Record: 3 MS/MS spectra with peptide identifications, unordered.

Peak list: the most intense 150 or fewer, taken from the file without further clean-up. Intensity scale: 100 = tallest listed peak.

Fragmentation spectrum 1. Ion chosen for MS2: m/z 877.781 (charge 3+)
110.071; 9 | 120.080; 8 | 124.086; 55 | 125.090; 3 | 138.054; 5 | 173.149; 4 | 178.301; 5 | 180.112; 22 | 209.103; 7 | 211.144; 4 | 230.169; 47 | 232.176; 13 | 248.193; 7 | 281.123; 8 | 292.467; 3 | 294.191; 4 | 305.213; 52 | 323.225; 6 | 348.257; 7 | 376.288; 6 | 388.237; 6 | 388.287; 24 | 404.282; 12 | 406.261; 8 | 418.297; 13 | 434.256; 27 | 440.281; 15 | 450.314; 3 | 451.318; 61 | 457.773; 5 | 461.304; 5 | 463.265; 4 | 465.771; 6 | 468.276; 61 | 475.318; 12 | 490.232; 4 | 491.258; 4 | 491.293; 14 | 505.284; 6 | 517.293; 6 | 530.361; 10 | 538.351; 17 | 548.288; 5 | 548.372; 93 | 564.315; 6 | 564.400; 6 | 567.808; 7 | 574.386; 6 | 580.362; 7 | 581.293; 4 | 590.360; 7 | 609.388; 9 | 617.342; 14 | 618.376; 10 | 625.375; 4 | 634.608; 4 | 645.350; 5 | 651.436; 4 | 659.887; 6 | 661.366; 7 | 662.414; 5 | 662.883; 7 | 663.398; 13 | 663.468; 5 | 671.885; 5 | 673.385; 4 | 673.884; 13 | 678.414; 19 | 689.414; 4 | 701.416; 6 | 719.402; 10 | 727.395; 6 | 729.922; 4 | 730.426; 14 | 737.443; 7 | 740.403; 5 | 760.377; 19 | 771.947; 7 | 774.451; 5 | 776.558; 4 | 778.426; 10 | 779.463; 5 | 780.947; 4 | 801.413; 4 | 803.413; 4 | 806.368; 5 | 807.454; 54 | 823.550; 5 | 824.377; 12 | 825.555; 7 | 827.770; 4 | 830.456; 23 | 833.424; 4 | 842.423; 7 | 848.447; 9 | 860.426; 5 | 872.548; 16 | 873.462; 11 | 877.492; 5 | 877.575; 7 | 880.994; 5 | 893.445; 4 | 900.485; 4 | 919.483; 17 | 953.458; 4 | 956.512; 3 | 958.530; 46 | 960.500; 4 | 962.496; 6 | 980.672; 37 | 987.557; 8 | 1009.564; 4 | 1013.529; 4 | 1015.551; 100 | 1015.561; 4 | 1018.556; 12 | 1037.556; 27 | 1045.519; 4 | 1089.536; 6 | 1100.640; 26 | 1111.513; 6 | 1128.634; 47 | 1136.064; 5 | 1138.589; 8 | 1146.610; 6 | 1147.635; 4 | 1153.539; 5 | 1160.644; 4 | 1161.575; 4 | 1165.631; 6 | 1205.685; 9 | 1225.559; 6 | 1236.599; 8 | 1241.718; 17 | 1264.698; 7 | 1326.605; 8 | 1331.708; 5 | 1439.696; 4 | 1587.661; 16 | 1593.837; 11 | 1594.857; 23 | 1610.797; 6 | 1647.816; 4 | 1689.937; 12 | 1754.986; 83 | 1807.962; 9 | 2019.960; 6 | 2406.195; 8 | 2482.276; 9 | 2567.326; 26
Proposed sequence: [+304.2071]-EM[+15.9949]QDLSEFC[+45.9877]SDK[+304.2071]PK[+304.2071] [probable]
Species: Mus musculus
Annotated peaks:
- immonium F, 120.08
- intact tag, 305.21
- a1, 406.26
- b1, 434.26
- y1, 451.32
- b2-CH4SO, 517.29
- y2-H2O, 530.36
- y2, 548.37
- b2, 581.29
- b3-CH4SO, 645.35
- b4-CH4SO, 760.38
- b4-H2O, 806.37
- b4, 824.38
- b5-CH4SO, 873.46
- b6-CH4SO, 960.50
- y3, 980.67
- b7-CH4SO, 1089.54
- b7, 1153.54
- b8-CH4SO, 1236.60
- b11-CH4SO, 1587.66
- y10, 1807.96
- b12-CH4SO, 2019.96

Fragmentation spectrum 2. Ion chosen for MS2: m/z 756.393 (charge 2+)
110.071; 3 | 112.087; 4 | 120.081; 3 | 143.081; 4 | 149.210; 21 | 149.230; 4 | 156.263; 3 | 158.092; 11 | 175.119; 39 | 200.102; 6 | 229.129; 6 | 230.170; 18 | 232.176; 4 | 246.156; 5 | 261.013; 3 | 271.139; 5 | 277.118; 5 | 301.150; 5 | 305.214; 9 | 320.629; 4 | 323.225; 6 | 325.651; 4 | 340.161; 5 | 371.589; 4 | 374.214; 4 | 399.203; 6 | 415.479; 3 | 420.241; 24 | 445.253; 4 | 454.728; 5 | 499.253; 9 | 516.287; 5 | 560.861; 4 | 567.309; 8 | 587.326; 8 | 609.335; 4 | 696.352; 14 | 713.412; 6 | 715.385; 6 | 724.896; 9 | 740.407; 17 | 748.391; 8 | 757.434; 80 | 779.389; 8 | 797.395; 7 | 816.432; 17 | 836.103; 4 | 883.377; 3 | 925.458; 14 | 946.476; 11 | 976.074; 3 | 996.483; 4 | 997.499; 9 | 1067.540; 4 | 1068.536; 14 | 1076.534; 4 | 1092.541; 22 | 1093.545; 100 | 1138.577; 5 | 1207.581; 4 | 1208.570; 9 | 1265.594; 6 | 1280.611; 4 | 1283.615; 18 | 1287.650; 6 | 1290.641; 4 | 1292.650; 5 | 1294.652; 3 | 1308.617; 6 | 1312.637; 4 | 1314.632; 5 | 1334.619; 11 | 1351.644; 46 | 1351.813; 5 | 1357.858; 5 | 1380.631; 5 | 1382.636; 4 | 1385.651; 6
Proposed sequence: (+304.21)-DFETQAAAQAR [confident]
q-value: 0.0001
Species: Mus musculus
Annotated peaks:
- immonium R-NH3, 112.09
- immonium F, 120.08
- y1-NH3, 158.09
- y1, 175.12
- y2-NH3, 229.13
- y2, 246.16
- internal-QAA, 271.14
- internal-TQA, 301.15
- intact tag, 305.21
- y3, 374.21
- b1, 420.24
- y4, 445.25
- y5, 516.29
- b2, 567.31
- y6, 587.33
- b3, 696.35
- y7, 715.39
- b4-H2O, 779.39
- b4, 797.40
- y8, 816.43
- b5, 925.46
- b7, 1067.54
- y10, 1092.54
- b8, 1138.58

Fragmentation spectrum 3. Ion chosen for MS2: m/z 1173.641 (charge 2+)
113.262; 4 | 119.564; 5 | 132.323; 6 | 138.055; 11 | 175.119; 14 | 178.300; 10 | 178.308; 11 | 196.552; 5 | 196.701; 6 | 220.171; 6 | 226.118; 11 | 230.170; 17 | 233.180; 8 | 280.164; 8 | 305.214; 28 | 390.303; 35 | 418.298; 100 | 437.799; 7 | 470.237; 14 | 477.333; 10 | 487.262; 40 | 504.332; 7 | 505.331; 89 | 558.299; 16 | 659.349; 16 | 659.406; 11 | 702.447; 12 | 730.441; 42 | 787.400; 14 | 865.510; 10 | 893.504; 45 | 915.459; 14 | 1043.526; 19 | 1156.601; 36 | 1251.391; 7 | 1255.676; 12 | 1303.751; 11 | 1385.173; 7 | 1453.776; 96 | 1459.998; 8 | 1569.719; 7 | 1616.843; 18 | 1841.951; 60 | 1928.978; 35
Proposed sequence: (+304.21)-LSPGAYPTVIQQQTAPSQR [confident]
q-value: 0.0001
Annotated peaks:
- y1, 175.12
- internal-PGA, 226.12
- intact tag, 305.21
- a1, 390.30
- b1, 418.30
- y4-NH3, 470.24
- a2, 477.33
- y4, 487.26
- b2, 505.33
- y5, 558.30
- y6, 659.35
- b4, 659.41
- a5, 702.45
- b5, 730.44
- y7, 787.40
- a6, 865.51
- b6, 893.50
- y8, 915.46
- y9, 1043.53
- y10, 1156.60
- y11, 1255.68
- b10, 1303.75
- y13, 1453.78
- y14, 1616.84
- y17, 1841.95
- y18, 1928.98

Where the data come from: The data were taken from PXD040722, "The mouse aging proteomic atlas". The biological material was derived from Mus musculus. The digesting enzyme was trypsin. Measurements were performed with Orbitrap Fusion Lumos as the instrument.